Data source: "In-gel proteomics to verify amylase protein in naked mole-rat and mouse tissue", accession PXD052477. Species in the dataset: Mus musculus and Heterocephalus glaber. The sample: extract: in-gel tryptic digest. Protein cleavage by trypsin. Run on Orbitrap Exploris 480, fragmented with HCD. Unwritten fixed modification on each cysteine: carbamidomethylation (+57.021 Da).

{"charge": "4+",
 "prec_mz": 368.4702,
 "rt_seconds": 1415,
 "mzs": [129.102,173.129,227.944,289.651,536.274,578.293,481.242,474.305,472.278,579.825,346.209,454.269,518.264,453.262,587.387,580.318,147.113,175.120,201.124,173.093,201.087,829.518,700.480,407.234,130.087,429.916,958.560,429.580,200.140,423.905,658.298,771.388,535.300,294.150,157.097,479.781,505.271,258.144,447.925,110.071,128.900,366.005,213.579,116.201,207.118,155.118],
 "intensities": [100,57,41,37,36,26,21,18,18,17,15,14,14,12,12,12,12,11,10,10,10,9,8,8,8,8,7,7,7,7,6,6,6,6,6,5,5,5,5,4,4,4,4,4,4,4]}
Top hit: IAKAEEELIKAQK
Estimated probability: 99%
Mass error: +4.3 ppm
Bond coverage: 10 of 12
Neutral mass: 1469.852 Da
Assigned peaks:
mz,ion
147.113,y1
346.209,y3
474.305,y4
587.387,y5
700.480,y6
829.518,y7
958.560,y8
479.781,y8++
579.825,y10++
429.580,y11+++
453.262,y12+++
771.388,b7
129.102,y1-H2O
130.087,y1-NH3
258.144,y2-NH3
535.300,y9-H2O++
429.916,y11+++ isotope